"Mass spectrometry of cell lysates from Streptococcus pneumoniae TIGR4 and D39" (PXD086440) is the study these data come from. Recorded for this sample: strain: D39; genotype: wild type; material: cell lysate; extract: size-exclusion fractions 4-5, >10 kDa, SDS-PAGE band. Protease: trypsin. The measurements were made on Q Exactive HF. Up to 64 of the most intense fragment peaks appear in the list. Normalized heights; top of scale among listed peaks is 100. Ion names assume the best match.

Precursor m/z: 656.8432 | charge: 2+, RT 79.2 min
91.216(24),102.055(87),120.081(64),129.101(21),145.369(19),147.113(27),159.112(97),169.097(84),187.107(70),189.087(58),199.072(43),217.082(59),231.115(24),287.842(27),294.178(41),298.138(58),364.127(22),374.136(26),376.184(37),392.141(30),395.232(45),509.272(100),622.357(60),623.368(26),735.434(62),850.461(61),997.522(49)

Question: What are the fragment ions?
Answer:
147.113 y_1
294.178 y_2
395.232 y_3
509.272 y_4
622.357 y_5
735.434 y_6
850.461 y_7
997.522 y_8
187.107 b_2
129.101 y_1-H2O
169.097 b_2-H2O
298.138 b_3-H2O
159.112 a_2
189.087 internal SE-CO
199.072 internal SE-H2O
217.082 internal SE
376.184 internal FDL
102.055 immonium E
120.081 immonium F

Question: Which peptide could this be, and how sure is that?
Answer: VSEFDLLNTFK (99%)

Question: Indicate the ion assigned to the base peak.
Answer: m/z 509.272 corresponds to y_4, i.e. the last 4 residues (NTFK), charge 1+.